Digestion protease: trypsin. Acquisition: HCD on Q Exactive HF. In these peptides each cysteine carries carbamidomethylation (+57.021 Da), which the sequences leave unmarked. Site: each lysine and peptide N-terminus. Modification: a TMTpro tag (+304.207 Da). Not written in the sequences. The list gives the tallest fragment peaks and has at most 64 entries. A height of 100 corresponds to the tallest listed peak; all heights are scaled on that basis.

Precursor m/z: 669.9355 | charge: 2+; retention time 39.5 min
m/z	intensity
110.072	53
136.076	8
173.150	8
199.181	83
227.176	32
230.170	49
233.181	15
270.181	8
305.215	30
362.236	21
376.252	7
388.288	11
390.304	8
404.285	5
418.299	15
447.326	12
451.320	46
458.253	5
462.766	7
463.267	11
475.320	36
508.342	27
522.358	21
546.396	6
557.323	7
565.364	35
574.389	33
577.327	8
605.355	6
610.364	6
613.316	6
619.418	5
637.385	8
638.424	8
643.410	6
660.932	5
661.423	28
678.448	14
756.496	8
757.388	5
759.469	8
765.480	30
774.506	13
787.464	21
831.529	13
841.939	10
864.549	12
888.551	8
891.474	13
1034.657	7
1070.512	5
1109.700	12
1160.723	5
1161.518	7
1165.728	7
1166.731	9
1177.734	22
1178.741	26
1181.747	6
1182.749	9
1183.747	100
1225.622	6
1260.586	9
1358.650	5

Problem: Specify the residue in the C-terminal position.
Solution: Lysine (K)

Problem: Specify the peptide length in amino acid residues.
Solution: The peptide has 8 residues.

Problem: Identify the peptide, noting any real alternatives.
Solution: GLVSLGGK
Match confidence: 0.99

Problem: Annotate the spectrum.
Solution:
305.215  whole tag
362.236  b1
447.326  a2
451.320  y1
475.320  b2
508.342  y2
546.396  a3
565.364  y3
574.389  b3
643.410  b4-H2O
660.932  parent-H2O++
661.423  b4
678.448  y4
756.496  b5-H2O
765.480  y5
774.506  b5
831.529  b6
864.549  y6
888.551  b7

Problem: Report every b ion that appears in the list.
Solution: b1, b2, b3, b4, b5, b6 and b7.

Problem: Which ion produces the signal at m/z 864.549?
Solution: m/z 864.549 is labelled y6, which refers to the last 6 residues (VSLGGK), charge 1+.

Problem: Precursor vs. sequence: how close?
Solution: The deviation from the calculated m/z of 669.9337 is +2.7 ppm.